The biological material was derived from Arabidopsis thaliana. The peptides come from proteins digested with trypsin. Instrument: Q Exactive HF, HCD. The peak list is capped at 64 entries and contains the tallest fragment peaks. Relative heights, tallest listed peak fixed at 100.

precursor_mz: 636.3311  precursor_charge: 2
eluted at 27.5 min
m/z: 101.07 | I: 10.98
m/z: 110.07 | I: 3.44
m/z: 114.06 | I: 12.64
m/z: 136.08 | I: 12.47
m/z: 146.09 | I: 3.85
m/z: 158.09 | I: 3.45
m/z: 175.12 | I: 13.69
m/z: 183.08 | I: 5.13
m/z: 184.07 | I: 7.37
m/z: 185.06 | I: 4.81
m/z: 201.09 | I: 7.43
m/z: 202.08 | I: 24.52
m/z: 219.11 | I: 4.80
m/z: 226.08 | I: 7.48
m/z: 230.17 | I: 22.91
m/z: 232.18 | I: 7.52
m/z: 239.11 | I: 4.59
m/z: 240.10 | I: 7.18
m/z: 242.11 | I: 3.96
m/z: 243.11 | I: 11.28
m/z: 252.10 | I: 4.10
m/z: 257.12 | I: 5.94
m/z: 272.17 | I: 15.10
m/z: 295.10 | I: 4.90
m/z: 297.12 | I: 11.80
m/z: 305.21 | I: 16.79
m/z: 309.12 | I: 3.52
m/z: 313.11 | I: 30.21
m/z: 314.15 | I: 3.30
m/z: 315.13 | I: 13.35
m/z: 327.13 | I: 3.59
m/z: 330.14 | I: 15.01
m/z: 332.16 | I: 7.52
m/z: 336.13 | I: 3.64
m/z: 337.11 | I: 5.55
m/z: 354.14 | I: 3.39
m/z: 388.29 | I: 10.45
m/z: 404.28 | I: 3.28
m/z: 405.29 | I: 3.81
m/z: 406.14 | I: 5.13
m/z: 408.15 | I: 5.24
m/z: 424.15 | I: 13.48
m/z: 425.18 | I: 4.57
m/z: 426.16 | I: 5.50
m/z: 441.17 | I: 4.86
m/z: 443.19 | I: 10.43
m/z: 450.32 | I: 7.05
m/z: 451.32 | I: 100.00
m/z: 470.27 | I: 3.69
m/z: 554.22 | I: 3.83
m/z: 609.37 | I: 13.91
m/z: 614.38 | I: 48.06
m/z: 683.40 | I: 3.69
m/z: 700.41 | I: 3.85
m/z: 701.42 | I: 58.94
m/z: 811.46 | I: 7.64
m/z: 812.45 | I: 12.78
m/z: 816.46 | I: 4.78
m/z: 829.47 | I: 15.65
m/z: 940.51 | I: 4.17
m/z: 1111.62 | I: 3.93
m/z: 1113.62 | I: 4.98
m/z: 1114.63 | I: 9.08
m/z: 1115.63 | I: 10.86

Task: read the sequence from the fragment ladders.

Since the precursor at m/z 636.3311 has charge 2+, its neutral mass is 1270.648 Da.

y ladder as read from the C-terminus, with water plus a proton (19.018) as the base:
y1 451.32: +432.30 = K(+304.21)
y2 614.38: +163.06 = Y
y3 701.42: +87.04 = S
y4 829.47: +128.05 = Q
Last y ion to MH+: 442.18 = an unread stretch

b series read N-terminus first; origin at a proton (1.007):
b1 114.06: +113.05 = A with the terminal +42.01
b2 201.09: +87.03 = S
b3 315.13: +114.04 = N
b4 443.19: +128.06 = Q

matched_peptide = [+42.0106]-ASNQQSYK[+304.2071]; calculated_mass = 1270.648 Da.

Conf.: confident, 99%
Fragment matches:
451.32 → y1
701.42 → y3
614.38 → y2
202.08 → int(SN)
305.21 → whole tag
829.47 → y4
330.14 → int(SNQ)
315.13 → b3
812.45 → y4-NH3
114.06 → b1
136.08 → imm Y
297.12 → b3-H2O
243.11 → int(NQ)
101.07 → imm Q
443.19 → b4
811.46 → y4-H2O
201.09 → b2
184.07 → int(SN-H2O)
257.12 → int(QQ)
426.16 → b4-NH3
183.08 → b2-H2O
425.18 → b4-H2O
940.51 → y5-NH3
554.22 → b5-NH3
470.27 → y5-H2O++
683.40 → y3-H2O